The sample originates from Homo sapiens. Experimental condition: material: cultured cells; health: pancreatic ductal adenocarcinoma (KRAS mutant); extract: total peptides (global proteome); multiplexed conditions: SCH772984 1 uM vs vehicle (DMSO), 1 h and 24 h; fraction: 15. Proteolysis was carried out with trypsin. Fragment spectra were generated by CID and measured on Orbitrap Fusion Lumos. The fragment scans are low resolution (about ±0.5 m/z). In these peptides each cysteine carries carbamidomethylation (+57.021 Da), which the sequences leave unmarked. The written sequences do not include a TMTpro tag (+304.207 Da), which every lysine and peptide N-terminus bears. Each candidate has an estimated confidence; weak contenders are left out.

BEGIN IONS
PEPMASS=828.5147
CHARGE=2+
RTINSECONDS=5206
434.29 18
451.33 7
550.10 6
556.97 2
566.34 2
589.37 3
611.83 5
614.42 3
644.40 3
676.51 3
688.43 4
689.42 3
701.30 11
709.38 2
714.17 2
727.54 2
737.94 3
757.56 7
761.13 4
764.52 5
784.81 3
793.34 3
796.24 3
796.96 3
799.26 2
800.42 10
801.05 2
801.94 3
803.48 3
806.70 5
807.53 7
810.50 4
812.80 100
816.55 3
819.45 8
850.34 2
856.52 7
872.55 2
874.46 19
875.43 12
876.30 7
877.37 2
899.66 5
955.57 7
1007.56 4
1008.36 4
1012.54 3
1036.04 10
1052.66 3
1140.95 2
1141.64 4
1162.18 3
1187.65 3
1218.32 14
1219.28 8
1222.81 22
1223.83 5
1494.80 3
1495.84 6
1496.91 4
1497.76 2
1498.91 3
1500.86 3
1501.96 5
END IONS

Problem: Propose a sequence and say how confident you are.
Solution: EPILVVSYK
Confidence in the match: 0.99

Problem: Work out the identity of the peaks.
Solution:
  1222.81 y8
  434.29 b1
  701.30 y3
  800.42 y4
  819.45 precursor-H2O²⁺
  757.56 b4
  451.33 y1
  955.57 b6
  856.52 b5
  1223.83 y8+i
  899.66 y5
  614.42 y2
  1187.65 b8-H2O
  1012.54 y6
  644.40 b3

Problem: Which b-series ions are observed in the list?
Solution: b1, b3, b4, b5 and b6.

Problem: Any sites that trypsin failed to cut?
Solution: No missed sites.

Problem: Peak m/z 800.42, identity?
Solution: At m/z 800.42 the ion is y4, which denotes the last 4 residues (VSYK), charge 1+.